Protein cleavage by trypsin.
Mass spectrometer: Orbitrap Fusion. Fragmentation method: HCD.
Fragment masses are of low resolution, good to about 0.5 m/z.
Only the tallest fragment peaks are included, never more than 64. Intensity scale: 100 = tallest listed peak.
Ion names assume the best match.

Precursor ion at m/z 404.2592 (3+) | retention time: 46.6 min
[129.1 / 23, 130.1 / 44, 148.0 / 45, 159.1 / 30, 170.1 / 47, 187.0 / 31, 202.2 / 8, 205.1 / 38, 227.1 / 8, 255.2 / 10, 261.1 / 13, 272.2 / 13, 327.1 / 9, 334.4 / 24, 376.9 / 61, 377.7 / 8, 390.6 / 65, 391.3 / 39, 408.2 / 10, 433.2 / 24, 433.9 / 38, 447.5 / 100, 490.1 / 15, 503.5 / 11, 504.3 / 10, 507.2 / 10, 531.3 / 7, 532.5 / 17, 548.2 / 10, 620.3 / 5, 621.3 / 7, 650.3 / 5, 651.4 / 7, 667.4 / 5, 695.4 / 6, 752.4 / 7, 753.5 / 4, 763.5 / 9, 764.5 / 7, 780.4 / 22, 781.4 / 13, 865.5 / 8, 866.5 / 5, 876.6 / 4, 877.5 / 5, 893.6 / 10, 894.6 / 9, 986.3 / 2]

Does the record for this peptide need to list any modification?
Modifications to report: none.

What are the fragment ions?
y1-H2O+ = 130.1; y1+ = 148.0; y2+ = 205.1; b2+ = 227.1; b6++ = 334.4; b7++ = 390.6; b8++ = 447.5; b10++ = 532.5; b6+ = 667.4; b7+ = 780.4; b7+ isotope = 781.4; b8+ = 893.6

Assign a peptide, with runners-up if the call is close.
1. LLIVVELLLGE (confident, 99%)

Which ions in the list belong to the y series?
y1 and y2.

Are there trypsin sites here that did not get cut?
None were missed.

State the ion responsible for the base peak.
The signal at m/z 447.5 corresponds to b8++, namely the first 8 residues (LLIVVELL), charge 2+.